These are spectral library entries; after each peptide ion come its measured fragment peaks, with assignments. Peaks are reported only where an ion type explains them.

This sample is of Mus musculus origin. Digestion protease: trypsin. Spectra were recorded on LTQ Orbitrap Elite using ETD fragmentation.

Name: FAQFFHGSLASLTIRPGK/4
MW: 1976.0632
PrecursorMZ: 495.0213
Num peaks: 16
131.093 29 z1+
236.139 38 c2+
384.749 35 z7++
441.274 39 z4+
463.780 32 z9++
511.264 30 c4+
520.325 83 z10++
563.841 72 z11++
712.864 35 c13++
734.405 37 z14++
734.901 57 z14++ isotope
852.417 36 c7+
871.970 38 z16++
924.491 52 c17++
924.986 100 c17++ isotope
939.443 64 c8+
Posterior probability: 0.99